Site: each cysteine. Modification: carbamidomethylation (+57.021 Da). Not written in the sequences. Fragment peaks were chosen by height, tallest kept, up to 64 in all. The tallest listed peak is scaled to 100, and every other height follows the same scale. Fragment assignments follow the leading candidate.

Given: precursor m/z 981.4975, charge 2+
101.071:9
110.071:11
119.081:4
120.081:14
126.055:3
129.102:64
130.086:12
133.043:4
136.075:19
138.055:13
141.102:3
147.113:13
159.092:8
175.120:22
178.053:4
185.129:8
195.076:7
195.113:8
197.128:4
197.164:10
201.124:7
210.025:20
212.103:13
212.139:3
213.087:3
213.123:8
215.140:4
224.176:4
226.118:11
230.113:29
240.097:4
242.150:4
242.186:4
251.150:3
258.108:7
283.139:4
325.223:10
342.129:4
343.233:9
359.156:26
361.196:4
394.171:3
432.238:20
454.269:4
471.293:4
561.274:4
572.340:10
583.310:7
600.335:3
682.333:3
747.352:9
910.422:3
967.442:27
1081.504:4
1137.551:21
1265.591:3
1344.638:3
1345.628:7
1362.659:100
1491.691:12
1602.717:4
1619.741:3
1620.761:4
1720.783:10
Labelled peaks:
1362.659	y11
230.113	internal-TQ
967.442	y7
359.156	internal-TQE
175.120	y1
1137.551	y9
432.238	y3
136.075	imm(Y)
212.103	internal-TQ-H2O
1491.691	y12
226.118	internal-PQ
325.223	b3-H2O
1720.783	y14
572.340	a5
747.352	y5
101.071	imm(Q)
343.233	b3
159.092	imm(W)
583.310	b5-NH3
258.108	internal-QE
1345.628	y11-NH3
242.186	b2
471.293	b4
283.139	internal-PQG
361.196	y2
561.274	y4
224.176	b2-H2O
454.269	b4-NH3
1602.717	y13-NH3
197.128	internal-IT-H2O
215.140	internal-IT
240.097	internal-QE-H2O
1344.638	y11-H2O
1265.591	y10
910.422	y6
1619.741	y13
600.335	b5
Best hit: KITQEPQGLGYWEAWR
Confidence: 99%
Theoretical neutral mass: 1960.9795 Da; Protein's organism: Homo sapiens; Measured neutral mass: 1960.980 Da; Order not shown by the fragments: K1-I2, G8-L9

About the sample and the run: Biological source: Homo sapiens. Experimental condition: material: ejaculated spermatozoa. Dissociation method: HCD.